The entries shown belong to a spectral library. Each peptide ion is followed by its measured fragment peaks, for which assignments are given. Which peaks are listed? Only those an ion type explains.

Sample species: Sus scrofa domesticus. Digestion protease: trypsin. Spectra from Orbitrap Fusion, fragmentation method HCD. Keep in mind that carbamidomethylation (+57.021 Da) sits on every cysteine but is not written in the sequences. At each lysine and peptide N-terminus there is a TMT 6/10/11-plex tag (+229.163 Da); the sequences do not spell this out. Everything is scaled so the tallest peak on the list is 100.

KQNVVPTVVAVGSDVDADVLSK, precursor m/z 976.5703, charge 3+
230.170 86 intact tag
280.166 6 VPT-H2O internal
298.176 9 VPT internal
376.276 76 y1
415.269 21 b3++
463.307 28 y2
464.803 44 b4++
468.282 7 PTVVA internal
514.337 100 b5++
576.392 22 y3
587.427 13 b1
604.384 33 b7-H2O++
613.387 40 b7++
653.916 12 b8-H2O++
654.418 12 b8-H2O++ 13C
662.921 45 b8++
675.460 21 y4
712.455 29 b9++
747.974 33 b10++
790.487 12 y5
829.534 9 b3
861.520 14 y6
928.596 19 b4
1027.666 37 b5
1075.620 8 y8
1277.668 9 y10
1334.697 12 y11
Conf.: 99%